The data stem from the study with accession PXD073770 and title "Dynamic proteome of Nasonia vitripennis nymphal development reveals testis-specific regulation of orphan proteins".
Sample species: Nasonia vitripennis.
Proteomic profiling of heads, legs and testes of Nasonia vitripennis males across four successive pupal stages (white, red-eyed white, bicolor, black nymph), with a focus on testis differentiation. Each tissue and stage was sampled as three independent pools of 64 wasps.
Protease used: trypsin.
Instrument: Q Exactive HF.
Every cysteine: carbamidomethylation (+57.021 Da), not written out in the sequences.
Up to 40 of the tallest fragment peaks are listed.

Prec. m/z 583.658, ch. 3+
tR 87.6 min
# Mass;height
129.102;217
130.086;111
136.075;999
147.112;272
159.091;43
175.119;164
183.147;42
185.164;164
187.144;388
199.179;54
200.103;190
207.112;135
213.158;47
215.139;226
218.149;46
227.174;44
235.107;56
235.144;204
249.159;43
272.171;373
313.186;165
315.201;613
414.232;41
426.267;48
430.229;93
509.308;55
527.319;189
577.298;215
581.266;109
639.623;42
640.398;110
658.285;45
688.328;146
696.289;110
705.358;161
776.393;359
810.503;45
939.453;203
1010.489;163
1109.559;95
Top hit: TLAQLIVAYAQFDPAK (99%)
Share of listed intensity explained: 83%
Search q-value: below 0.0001
Stretches of unproven order: T1-L2, A3-Q4
Fragment assignments: immonium Y at 136.075; y3 at 315.201; a2 at 187.144; y7 at 776.393; y1 at 147.112; b2 at 215.139; y1-18 at 129.102; y5 at 577.298; y8 at 939.453; internal AQ at 200.103; b5 at 527.319; internal LAQ at 313.186; internal IV-28 at 185.164; y9 at 1010.489; y6 at 705.358; y6-17 at 688.328; internal AY-28 at 207.112; y1-17 at 130.086; b6 at 640.398; y10 at 1109.559; y4 at 430.229; internal AY at 235.107; b5-18 at 509.308; internal LI-28 at 199.179; internal LAQL at 426.267; internal IV at 213.158; y2 at 218.149; b8 at 810.503; internal LI at 227.174; b4 at 414.232